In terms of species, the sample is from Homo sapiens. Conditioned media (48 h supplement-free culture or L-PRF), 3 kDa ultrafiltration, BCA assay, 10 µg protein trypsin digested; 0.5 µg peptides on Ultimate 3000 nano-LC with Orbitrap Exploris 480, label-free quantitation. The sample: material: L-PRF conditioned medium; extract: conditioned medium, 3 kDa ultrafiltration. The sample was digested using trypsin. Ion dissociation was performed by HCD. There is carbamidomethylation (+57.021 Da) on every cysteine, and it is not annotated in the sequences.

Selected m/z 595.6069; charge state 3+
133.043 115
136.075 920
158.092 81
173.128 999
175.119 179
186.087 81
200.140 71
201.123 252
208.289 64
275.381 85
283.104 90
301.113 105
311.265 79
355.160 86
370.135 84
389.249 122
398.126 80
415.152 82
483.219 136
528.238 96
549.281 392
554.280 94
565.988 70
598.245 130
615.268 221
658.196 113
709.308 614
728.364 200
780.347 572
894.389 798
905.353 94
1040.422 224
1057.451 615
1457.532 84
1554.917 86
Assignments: 175.119 [y1] | 389.249 [y3] | 549.281 [y4] | 709.308 [y5] | 355.160 [y5++] | 780.347 [y6] | 894.389 [y7] | 1057.451 [y8] | 201.123 [b2] | 615.268 [b6] | 728.364 [b7] | 158.092 [y1-NH3] | 1040.422 [y8-NH3] | 483.219 [b5-H2O] | 598.245 [b6-NH3] | 173.128 [a2] | 186.087 [int(GQ)] | 301.113 [int(DGQ)] | 133.043 [imm C(cam)] | 136.075 [imm Y]
Candidate peptides:
1. SLDGQNIYNACCTLR [confident, 99%]
Chemical formula: C72H117N23O26S2 | Precursor error: +0.4 ppm | From protein: Polypyrimidine tract-binding protein 1 (PTBP1, P26599) | Protein positions: 240-254 | Taxon: Homo sapiens | Precursor neutral mass: 1783.799 Da | Cleavage: one end was not made by the enzyme